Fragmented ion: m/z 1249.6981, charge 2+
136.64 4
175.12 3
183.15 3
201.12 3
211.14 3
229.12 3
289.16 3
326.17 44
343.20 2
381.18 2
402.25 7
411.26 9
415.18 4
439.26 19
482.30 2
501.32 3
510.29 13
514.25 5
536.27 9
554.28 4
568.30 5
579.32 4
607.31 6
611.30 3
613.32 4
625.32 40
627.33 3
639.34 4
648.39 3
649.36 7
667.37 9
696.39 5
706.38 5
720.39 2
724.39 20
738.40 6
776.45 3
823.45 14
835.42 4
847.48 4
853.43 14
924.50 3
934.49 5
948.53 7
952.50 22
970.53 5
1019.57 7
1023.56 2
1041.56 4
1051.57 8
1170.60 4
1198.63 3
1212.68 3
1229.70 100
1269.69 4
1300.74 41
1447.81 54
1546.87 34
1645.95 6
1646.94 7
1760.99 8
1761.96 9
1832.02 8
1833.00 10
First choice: EVPLDIADVVFAPIATAQFVLNR (prob. 0.90)
Mods: none
Theoretical neutral mass: 2497.3581 Da
Mass error: +9.4 ppm
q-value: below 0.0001
Protein: Cell division protein FtsA (ftsA, B2ULV3)
Precursor neutral mass: 2497.382 Da
Stretches of unproven order: E1-V2, P13-I14
Annotated peaks: 175.12 -> y1 +R, 289.16 -> y2 +N, 402.25 -> y3 +L, 501.32 -> y4 +V, 648.39 -> y5 +F, 776.45 -> y6 +Q, 847.48 -> y7 +A, 948.53 -> y8 +T, 1019.57 -> y9 +A, 1229.70 -> y11 +PI, 1300.74 -> y12 +A, 1447.81 -> y13 +F, 1546.87 -> y14 +V, 1645.95 -> y15 +V, 1832.02 -> y17 +AD, 229.12 -> b2 +EV, 326.17 -> b3 +P, 439.26 -> b4 +L, 554.28 -> b5 +D, 667.37 -> b6 +I, 738.40 -> b7 +A, 853.43 -> b8 +D, 952.50 -> b9 +V, 1051.57 -> b10 +V, 1198.63 -> b11 +F, 1212.68 -> y11-17, 536.27 -> b5-18, 649.36 -> b6-18, 720.39 -> b7-18, 835.42 -> b8-18, 934.49 -> b9-18, 201.12 -> a2, 411.26 -> a4, 183.15 -> int(PL-28), 211.14 -> int(PL), 415.18 -> int(DIAD), 510.29 -> int(PLDIA), 625.32 -> int(PLDIAD), 1646.94 -> y15 13C

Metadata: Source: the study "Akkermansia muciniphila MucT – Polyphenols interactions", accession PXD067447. Organism of origin: Akkermansia muciniphila ATCC BAA-835. Conditions of this sample: strain: MucT (ATCC BAA-835); material: cells; medium: basal medium; treatment: vehicle control; time: 21 h. The proteins underwent trypsin digestion. Fragmentation: HCD; instrument: Orbitrap Exploris 480.